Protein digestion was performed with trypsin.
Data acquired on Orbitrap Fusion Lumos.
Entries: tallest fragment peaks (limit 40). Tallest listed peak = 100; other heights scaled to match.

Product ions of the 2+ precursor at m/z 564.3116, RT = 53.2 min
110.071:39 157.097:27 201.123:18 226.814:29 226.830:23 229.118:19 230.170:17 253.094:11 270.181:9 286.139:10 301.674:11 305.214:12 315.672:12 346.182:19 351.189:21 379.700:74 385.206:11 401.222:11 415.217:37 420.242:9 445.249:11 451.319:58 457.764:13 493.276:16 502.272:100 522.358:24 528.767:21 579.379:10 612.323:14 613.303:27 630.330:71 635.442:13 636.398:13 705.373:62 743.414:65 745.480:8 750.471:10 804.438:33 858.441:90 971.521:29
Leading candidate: GVLDLQGVNGR
Probability: 99%
Modifications: none; Chemical formula: C47H82N16O16; Calculated mass: 1126.6095 Da; Precursor mass error: -0.7 ppm; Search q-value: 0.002; From protein: Small ribosomal subunit protein uS12 (rpsL, Q6MJ11); Residues the ladder does not order: G1-V2, N9-R11
Annotation:
157.097 → b2
201.123 → LD-CO internal
229.118 → LD internal
270.181 → b3
315.672 → y6²⁺
346.182 → y3
385.206 → b4
445.249 → y4
502.272 → y5
613.303 → y6-NH3
630.330 → y6
743.414 → y7
858.441 → y8
971.521 → y9